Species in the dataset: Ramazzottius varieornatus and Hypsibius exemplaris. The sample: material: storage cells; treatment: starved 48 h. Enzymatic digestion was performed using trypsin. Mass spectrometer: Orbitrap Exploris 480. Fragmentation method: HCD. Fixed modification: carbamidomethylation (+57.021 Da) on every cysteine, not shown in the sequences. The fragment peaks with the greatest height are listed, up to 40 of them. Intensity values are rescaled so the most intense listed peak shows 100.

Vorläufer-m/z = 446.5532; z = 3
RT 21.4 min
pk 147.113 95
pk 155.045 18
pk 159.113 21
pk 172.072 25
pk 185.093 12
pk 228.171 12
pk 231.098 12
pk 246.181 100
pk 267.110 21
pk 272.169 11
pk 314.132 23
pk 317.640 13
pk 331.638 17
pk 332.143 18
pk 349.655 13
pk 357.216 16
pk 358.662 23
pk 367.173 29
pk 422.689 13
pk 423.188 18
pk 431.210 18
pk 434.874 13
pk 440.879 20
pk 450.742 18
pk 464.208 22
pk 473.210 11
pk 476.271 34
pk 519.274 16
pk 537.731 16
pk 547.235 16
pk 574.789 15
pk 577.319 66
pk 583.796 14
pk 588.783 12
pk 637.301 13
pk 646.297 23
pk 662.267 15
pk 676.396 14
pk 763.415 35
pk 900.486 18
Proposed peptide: GNEHHSVTTEVK
How sure: very strong, 99%
Molecular formula: C55H88N18O21; Precursor error: +0.5 ppm; Matched intensity: 69%; Bonds covered: 9 of 11; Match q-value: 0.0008; Protein's organism: Ramazzottius varieornatus; Observed mass: 1336.638 Da; Peptide ends: one end was not made by the enzyme; Order not shown by the fragments: G1-N2, T9-E10
Labelled peaks: 147.113: y_1, 155.045: b_2-NH3, 172.072: b_2, 228.171: y_2-H2O, 231.098: internal TE, 246.181: y_2, 267.110: internal EH, 331.638: b_6++, 332.143: internal TTE, 357.216: y_3-H2O, 422.689: b_8-H2O++, 440.879: p-NH3+++, 450.742: y_8++, 473.210: b_9-H2O++, 476.271: y_4, 519.274: y_9++, 537.731: b_10-H2O++, 574.789: y_10-H2O++, 577.319: y_5, 583.796: y_10++, 662.267: b_6, 676.396: y_6, 763.415: y_7, 900.486: y_8